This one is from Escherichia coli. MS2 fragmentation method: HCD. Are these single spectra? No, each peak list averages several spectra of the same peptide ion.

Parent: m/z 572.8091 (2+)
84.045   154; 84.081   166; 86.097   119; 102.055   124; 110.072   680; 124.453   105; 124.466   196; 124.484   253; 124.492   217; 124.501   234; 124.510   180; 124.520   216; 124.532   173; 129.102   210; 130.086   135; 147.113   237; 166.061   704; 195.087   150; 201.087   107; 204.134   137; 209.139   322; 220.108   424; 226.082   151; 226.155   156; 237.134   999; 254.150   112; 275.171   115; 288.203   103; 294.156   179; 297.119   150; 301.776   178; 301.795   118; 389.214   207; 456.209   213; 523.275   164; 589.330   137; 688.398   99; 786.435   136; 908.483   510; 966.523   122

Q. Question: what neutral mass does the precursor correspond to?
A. Multiplying (m/z − 1.00728) by 2 gives a neutral mass of 1143.604 Da.

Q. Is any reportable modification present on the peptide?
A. None to report.

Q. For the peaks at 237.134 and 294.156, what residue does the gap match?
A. The gap amounts to 57.022; the matching residue is glycine (G) at residue mass 57.021.

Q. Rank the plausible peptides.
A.
#1 VHGYVTVNGAK (0.99)

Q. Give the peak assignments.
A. 84.081 (K-NH3 immonium); 110.072 (H immonium); 129.102 (y(1)-H2O); 130.086 (y(1)-NH3); 147.113 (y(1)); 195.087 (internal HG); 209.139 (a(2)); 237.134 (b(2)); 275.171 (y(3)); 294.156 (b(3)); 389.214 (y(4)); 523.275 (y(10)²⁺); 589.330 (y(6)); 688.398 (y(7)); 908.483 (y(9))

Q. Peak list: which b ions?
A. b2 and b3.

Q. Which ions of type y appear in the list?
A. y1, y3, y4, y6, y7, y9 and y10.

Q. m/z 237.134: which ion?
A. Assignment for m/z 237.134: b(2), i.e. the first 2 residues (VH), charge 1+.